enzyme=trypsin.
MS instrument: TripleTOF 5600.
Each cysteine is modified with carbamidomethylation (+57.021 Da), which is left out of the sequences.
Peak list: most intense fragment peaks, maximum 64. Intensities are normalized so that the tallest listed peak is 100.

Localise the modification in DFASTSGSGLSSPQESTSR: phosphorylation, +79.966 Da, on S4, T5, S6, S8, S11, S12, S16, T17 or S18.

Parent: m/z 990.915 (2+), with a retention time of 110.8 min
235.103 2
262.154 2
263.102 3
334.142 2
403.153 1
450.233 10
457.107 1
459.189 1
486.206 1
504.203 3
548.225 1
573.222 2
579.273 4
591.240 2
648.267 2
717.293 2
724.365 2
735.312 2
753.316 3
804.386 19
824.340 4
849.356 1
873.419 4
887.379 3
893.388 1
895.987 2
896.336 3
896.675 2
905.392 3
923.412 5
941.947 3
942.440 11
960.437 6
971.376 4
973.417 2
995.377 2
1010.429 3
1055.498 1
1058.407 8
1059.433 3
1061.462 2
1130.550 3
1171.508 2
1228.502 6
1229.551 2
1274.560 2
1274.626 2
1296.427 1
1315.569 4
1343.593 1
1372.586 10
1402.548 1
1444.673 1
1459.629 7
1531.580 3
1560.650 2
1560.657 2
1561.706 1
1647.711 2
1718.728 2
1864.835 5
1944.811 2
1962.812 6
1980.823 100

There is a fit between y8 at 971.376 and b11 at 1010.429 and S12, and none between y8 at 971.376 and b11 at 1010.429 and S11. A fit to b10 at 923.412, y9 at 1058.407 and y11 at 1228.502 is obtained with S12 and not with S8. The evidence from y4 at 450.233, y5 at 579.273 and y7 at 804.386 fits S12 and not S16. The site is S12, that is, DFASTSGSGLSS[+79.9663]PQESTSR.

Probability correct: 99%
Labelled peaks:
  1980.823 parent
  804.386 y7
  450.233 y4
  1372.586 y13
  1058.407 y9
  1459.629 y14
  1228.502 y11
  960.437 y9-H3PO4
  923.412 b10
  971.376 y8
  579.273 y5
  873.419 y8-H3PO4
  1315.569 y12
  824.340 y16 2+
  263.102 b2
  1010.429 b11
  905.392 b10-H2O
  1531.580 b15
  1130.550 y11-H3PO4
  504.203 b5-H2O
  753.316 b8
  334.142 b3
  591.240 b6-H2O
  1560.657 y15
  1647.711 y16
  262.154 y2
  1171.508 y10
  1718.728 y17
  648.267 b7-H2O
  1402.548 b14